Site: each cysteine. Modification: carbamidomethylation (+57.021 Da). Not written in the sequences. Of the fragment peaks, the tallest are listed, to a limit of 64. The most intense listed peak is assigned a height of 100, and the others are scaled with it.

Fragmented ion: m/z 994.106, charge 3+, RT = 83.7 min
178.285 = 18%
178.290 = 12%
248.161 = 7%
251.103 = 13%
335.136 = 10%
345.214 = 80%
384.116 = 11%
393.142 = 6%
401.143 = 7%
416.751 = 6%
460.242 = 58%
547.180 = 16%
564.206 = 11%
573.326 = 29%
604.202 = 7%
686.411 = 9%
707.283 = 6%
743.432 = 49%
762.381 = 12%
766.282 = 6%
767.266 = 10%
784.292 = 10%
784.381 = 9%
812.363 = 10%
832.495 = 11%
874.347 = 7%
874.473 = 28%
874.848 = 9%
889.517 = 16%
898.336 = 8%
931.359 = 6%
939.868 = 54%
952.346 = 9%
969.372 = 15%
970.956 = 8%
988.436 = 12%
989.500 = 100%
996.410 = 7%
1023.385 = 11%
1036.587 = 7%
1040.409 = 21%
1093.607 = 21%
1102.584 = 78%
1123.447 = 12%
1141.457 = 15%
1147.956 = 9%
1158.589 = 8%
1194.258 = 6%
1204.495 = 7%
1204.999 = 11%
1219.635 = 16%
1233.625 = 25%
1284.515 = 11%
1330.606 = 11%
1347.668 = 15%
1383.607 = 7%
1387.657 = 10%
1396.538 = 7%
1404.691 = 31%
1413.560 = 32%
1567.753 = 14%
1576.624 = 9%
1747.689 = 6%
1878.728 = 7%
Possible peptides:
1. GGDGNYGYNAATE[Methyl]EYGNMIDMGILDPTK, probability 0.80
2. GGDGNYGYNAATEE[Methyl]YGNMIDMGILDPTK, probability 0.10
Same sequence; the site is what is uncertain.
Protein match: Chaperonin GroEL (groEL, P0A6F7) | Location: 471-498 | Taxon: Escherichia coli
Peak identities (first sequence): y2 (248.161); int(GNY) (335.136); y3 (345.214); b5-NH3 (384.116); b5 (401.143); y4 (460.242); b6-NH3 (547.180); b6 (564.206); y5 (573.326); b7-NH3 (604.202); y6 (686.411); y7 (743.432); b8-H2O (766.282); b8-NH3 (767.266); b8 (784.292); y14²⁺ (784.381); y8 (874.473); b9 (898.336); b10-NH3 (952.346); b10 (969.372); y17²⁺ (970.956); prec-NH3³⁺ (988.436); y9 (989.500); b11-NH3 (1023.385); b11 (1040.409); y10 (1102.584); b12-H2O (1123.447); b12 (1141.457); y11 (1233.625); b13 (1284.515); y12 (1347.668); y13-NH3 (1387.657); b14-NH3 (1396.538); y13 (1404.691); b14 (1413.560); y14 (1567.753); b15 (1576.624); b17 (1747.689); b18 (1878.728)

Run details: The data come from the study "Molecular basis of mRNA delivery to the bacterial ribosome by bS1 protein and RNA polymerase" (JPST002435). The origin of the sample is Escherichia coli. Sample details: fraction: peptide SEC fraction 7. Proteins were cut into peptides with trypsin. Spectra were recorded on Orbitrap Fusion Lumos using HCD fragmentation.